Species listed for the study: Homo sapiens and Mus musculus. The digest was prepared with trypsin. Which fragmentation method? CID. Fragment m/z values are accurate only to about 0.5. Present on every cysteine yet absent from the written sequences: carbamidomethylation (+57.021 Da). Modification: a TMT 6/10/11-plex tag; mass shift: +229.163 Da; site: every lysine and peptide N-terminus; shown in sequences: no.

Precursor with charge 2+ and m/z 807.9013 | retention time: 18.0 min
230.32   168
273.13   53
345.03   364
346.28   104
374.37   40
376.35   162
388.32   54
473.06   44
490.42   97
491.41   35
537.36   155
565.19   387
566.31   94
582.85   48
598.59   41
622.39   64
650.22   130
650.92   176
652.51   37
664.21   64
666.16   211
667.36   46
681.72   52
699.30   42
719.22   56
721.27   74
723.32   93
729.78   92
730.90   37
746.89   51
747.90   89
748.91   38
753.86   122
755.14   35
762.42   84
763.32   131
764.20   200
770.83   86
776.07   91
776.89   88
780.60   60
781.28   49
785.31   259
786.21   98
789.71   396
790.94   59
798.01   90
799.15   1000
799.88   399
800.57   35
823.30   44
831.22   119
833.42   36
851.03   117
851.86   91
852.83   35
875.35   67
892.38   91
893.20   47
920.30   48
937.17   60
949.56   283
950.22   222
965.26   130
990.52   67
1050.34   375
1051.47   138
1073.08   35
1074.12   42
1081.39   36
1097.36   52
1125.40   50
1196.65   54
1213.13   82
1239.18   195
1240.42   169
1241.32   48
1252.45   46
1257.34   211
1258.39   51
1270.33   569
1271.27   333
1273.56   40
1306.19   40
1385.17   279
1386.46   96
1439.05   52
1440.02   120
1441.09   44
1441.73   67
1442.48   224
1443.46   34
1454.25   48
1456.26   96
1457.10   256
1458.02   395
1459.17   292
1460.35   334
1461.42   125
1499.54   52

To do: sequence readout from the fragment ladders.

The precursor sits at m/z 807.9013 with charge 2+, so the neutral mass is 1613.788 Da.

Beginning at water plus a proton (19.018), read the y ions from the C-terminus:
y1 376.35: +357.33 = K(+229.16)
y3 650.22: +273.87 = a gap that may be C(+57.02) + N, or H + H (this step gives no order)
y4 764.20: +113.98 = N
y5 892.38: +128.18 = Q
y6 949.56: +57.18 = G
y7 1050.34: +100.78 = T
y9 1270.33: +219.99 = a gap that may be G + Y (this step gives no order)
Step from the final y ion to the whole peptide (MH+): 344.47 = D with the terminal +229.16

The b series is read from the N-terminus and starts from a proton (1.007):
b1 345.03: +344.02 = D with the terminal +229.16
b3 565.19: +220.16 = a gap that may be G + Y (this step gives no order)
b4 666.16: +100.97 = T
b5 723.32: +57.16 = G
b6 851.03: +127.71 = Q
b7 965.26: +114.23 = N
b8 1125.40: +160.14 = C(+57.02)
b9 1239.18: +113.78 = N
What remains between the final b ion and the whole peptide (MH+, less water)? 357.60 = K(+229.16)

These steps get as far as D<220.16>TGQNCNK, leaving the gaps open.

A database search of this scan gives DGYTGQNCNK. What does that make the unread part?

220.16 = GY (calculated 220.085)
The peptide's calculated mass is 1613.787 Da.

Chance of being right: 0.99
Fragment ions: b1 (345.03), y1 (376.35), y2-NH3 (473.06), b3 (565.19), b3 iso1 (566.31), y3 (650.22), b4 (666.16), b5 (723.32), y4 (764.20), prec-H2O++ (799.15), prec-NH3++ (799.88), a6 (823.30), b6 (851.03), y5-NH3 (875.35), y5 (892.38), y5 iso1 (893.20), y6 (949.56), b7 (965.26), y7 (1050.34), y7 iso1 (1051.47), a8 (1097.36), b8 (1125.40), b9 (1239.18), y9-H2O (1252.45), y9 (1270.33), y9 iso1 (1271.27)